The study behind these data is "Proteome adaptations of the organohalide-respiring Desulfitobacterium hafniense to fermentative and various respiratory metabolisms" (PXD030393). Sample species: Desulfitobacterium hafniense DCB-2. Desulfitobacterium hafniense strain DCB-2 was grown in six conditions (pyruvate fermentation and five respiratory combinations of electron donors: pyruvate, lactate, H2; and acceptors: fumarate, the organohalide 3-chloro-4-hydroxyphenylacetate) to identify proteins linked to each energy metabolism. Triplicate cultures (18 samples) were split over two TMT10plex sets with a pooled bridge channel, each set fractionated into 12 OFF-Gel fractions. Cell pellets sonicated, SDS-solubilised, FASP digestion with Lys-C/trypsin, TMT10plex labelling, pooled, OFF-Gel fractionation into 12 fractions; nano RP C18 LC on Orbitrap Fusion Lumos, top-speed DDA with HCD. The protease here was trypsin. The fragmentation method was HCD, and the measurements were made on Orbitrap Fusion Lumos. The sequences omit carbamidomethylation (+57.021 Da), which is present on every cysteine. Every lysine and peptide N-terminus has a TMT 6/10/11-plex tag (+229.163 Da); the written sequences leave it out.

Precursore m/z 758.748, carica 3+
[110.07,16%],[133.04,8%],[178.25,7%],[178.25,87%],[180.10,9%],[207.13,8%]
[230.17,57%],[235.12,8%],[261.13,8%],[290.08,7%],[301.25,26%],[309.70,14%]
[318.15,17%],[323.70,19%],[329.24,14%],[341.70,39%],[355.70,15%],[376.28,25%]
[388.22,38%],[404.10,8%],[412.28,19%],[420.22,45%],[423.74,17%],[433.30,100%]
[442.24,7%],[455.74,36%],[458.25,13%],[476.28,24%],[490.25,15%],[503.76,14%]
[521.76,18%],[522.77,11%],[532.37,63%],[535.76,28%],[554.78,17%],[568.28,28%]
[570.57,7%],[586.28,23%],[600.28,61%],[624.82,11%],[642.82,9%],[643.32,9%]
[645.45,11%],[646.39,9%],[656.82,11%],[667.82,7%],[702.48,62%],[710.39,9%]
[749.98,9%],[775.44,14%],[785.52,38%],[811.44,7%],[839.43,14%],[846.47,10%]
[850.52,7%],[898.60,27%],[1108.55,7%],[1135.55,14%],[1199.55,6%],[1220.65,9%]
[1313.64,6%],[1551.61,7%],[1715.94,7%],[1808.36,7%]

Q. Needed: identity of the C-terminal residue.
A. That is lysine (K).

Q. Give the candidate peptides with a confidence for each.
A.
1) VM(ox)PHEACEILM(ox)GLVGK | very high

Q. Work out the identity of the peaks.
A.
  110.07 imm(H)
  133.04 imm(C(cam))
  207.13 internal-PH-CO
  230.17 tag ion
  235.12 internal-PH
  261.13 internal-LM(ox)
  290.08 internal-CE
  301.25 a1+
  318.15 internal-LM(ox)G
  329.24 b1+
  355.70 b4++
  376.28 y1+
  412.28 b2-CH4SO+
  420.22 b5++
  433.30 y2+
  455.74 b6++
  476.28 b2+
  532.37 y3+
  535.76 b7++
  600.28 b8++
  645.45 y4+
  646.39 b4-CH4SO+
  656.82 b9++
  702.48 y5+
  710.39 b4+
  775.44 b5-CH4SO+
  785.52 y6-CH4SO+
  811.44 a5+
  839.43 b5+
  846.47 b6-CH4SO+
  898.60 y7-CH4SO+
  1135.55 b8-CH4SO+
  1199.55 b8+

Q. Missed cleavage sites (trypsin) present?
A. No missed sites.

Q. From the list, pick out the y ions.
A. y1, y2, y3, y4 and y5.

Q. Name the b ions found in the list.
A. b1, b2, b4, b5, b6, b7, b8 and b9.